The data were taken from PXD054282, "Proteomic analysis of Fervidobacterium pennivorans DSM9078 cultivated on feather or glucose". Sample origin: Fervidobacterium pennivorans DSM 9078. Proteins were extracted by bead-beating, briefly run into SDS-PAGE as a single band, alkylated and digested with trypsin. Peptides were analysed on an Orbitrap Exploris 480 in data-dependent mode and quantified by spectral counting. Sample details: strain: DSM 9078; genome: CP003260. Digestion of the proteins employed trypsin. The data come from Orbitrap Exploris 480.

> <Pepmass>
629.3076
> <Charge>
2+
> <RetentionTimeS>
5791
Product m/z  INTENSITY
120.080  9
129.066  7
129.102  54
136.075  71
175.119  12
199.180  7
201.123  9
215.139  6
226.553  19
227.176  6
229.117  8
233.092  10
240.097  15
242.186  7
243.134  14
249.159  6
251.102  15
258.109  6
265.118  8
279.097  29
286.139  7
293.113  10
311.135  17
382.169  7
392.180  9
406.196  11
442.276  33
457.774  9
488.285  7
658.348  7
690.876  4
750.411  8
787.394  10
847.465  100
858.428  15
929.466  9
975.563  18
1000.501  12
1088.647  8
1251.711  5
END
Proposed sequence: EQAAAETDPAVR - confident
Mods: none; Calculated monoisotopic mass: 1256.5997 Da; Precursor error: +0.8 ppm; Taxon: Fervidobacterium pennivorans; Neutral mass: 1256.601 Da; Residues the ladder does not order: E1-Q2, T7-D8, P9-V11
Peak assignments:
| m/z | ion |
|---|---|
| 175.119 | y1 |
| 442.276 | y4 |
| 658.348 | y6 |
| 787.394 | y7 |
| 858.428 | y8 |
| 929.466 | y9 |
| 1000.501 | y10 |
| 258.109 | b2 |
| 240.097 | b2-H2O |
| 311.135 | b3-H2O |
| 382.169 | b4-H2O |